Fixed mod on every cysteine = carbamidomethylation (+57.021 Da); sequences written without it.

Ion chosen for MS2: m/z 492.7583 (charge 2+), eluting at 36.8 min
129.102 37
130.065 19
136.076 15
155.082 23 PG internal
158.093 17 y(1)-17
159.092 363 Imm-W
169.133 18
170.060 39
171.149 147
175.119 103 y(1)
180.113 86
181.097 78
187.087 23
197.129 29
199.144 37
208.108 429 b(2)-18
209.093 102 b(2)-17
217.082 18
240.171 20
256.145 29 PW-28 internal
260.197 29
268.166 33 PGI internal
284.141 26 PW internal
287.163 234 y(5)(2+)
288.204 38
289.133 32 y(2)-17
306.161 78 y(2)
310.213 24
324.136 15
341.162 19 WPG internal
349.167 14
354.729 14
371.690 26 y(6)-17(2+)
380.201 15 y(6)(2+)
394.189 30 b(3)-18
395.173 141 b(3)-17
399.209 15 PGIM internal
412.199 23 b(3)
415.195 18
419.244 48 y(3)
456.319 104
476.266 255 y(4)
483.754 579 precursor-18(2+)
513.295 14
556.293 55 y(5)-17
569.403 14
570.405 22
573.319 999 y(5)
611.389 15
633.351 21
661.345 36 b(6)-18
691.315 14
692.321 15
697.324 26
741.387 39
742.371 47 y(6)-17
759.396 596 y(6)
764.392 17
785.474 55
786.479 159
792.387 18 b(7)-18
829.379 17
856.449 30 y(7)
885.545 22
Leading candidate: QPWPGIMR 99%
Modifications: none
Molecular formula: C45H69N13O10S
Bonds covered: 7 of 7
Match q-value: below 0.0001

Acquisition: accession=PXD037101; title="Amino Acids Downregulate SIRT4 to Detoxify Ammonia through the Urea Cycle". Taxonomy: Mus musculus. Sample details: material: liver; extract: carbamyl-lysine peptide immunoenrichment. Protease: trypsin. Precursors were fragmented using HCD; instrument: Orbitrap Fusion Lumos.